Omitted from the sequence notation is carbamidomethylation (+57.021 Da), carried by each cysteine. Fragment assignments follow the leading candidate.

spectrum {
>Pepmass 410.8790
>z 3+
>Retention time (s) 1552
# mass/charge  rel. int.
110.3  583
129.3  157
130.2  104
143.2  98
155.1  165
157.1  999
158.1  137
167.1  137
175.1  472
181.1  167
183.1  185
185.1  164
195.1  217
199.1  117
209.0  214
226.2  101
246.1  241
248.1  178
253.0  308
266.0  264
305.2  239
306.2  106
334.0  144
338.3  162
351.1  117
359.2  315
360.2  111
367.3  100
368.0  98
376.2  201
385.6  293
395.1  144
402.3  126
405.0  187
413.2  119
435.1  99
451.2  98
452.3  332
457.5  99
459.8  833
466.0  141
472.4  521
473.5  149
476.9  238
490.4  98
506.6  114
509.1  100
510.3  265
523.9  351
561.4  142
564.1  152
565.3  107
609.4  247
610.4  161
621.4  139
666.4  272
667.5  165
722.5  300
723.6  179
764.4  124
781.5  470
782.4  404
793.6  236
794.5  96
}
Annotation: [(175.1, "y1 +R"), (338.3, "y2 +Y"), (452.3, "y3 +N"), (781.5, "y6 +DTI"), (459.8, "y7++ +H"), (523.9, "y9++ +GA"), (157.1, "y1-H2O or a2"), (334.0, "y5++ or b7++"), (565.3, "y4 or b6"), (666.4, "y5 or b7"), (405.0, "precursor-H2O+++"), (110.3, "immonium H")]
Best hit: ALGAHDTINYR - very strong, 99%
Formula: C53H83N17O17
Bonds covered: 6 of 10
Measured neutral mass: 1229.615 Da
Stretches of unproven order: A1-L2, G3-A4, D6-I8

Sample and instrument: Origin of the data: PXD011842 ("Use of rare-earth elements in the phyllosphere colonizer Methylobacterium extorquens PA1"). The biological material was derived from Methylorubrum extorquens PA1. The sample: strain: PA1; material: bacterial cells; setting: in planta (Arabidopsis thaliana phyllosphere). Protease used: trypsin. The peptide ions were fragmented by HCD; the mass spectrometer was Orbitrap Fusion. Fragment m/z values are accurate only to about 0.5.